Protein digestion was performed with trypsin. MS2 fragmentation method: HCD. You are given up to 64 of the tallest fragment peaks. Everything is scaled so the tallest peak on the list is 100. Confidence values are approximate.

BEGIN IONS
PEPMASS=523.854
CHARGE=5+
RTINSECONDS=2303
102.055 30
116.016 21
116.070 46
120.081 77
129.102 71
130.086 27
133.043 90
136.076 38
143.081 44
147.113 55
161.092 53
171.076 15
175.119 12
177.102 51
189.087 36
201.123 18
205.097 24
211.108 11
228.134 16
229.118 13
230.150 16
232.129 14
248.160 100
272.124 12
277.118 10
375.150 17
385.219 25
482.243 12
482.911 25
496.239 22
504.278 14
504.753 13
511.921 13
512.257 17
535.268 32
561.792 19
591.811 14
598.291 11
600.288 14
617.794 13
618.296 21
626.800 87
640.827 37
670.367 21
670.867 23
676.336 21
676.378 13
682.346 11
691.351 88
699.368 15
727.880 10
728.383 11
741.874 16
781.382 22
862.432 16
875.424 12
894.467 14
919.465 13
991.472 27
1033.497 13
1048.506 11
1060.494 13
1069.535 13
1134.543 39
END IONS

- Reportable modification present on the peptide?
  Yes, record carbamidomethylation on C9.

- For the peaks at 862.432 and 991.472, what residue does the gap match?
  Observed difference: 129.040. Matching residue: glutamate (E). Residue mass: 129.043.

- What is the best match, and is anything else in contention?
  1. LNDKLDYEC[+57.0215]LVGFENEYKHTK: 99%

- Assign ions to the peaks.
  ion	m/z
Imm-E	102.055
y2-NH3^2	116.070
Imm-F	120.081
y1-H2O	129.102
y1-NH3	130.086
Imm-C(cam)	133.043
Imm-Y	136.076
y1	147.113
GF-CO internal	177.102
LD-CO internal	201.123
GF internal	205.097
b2-NH3	211.108
b2	228.134
LD internal	229.118
y2-H2O	230.150
y2	248.160
FE internal	277.118
y3	385.219
b8^2	496.239
y9^2	598.291
y10-H2O^2	617.794
y10^2	626.800
y11^2	676.336
y5	676.378
b6-NH3	682.346
b6	699.368
b7	862.432
y7	919.465
b8	991.472
y8	1048.506

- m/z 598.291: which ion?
  It is y9^2 at m/z 598.291: the last 9 residues (FENEYKHTK), charge 2+.

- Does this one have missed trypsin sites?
  2 in total, after K4 and K18.

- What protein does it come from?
  Complement factor H (Cfh, P06909), residues 528 to 548; the same sequence is also encoded elsewhere (other genes: 1).